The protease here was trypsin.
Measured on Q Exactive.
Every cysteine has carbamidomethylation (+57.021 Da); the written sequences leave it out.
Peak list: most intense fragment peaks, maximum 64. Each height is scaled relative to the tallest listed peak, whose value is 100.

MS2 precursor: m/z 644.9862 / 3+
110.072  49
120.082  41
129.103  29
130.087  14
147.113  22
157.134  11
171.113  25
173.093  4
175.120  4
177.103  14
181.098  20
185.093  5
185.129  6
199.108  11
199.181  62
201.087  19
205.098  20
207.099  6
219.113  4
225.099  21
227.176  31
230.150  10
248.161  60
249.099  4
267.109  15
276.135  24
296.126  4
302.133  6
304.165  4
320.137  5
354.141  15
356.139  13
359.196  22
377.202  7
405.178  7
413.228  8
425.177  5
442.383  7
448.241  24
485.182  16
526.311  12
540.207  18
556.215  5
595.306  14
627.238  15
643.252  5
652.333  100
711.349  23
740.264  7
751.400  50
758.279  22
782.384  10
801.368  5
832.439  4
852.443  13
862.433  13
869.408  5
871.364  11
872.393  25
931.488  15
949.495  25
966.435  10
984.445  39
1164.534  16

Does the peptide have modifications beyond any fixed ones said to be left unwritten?
No reportable modification.

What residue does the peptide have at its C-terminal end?
K, lysine.

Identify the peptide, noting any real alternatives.
#1 ILMSHEASDPTVGFAETK, confident, 99%

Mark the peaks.
147.11 [y1], 248.16 [y2], 377.20 [y3], 448.24 [y4], 595.31 [y5], 652.33 [y6], 751.40 [y7], 852.44 [y8], 949.50 [y9], 227.18 [b2], 711.35 [b6], 782.38 [b7], 869.41 [b8], 984.45 [b9], 129.10 [y1-H2O], 130.09 [y1-NH3], 230.15 [y2-H2O], 359.20 [y3-H2O], 931.49 [y9-H2O], 966.44 [b9-H2O], 1164.53 [b11-H2O], 199.18 [a2], 171.11 [internal PT-CO], 173.09 [internal EA-CO], 177.10 [internal GF-CO], 181.10 [internal PT-H2O], 199.11 [internal PT], 201.09 [internal EA], 205.10 [internal GF], 219.11 [internal FA], 225.10 [internal SH], 249.10 [internal HE-H2O], 267.11 [internal HE], 276.14 [internal GFA], 302.13 [internal AET], 304.17 [internal VGF], 354.14 [internal SHE], 356.14 [internal MSH], 405.18 [internal GFAE], 425.18 [internal SHEA], 485.18 [internal MSHE], 110.07 [imm H], 120.08 [imm F]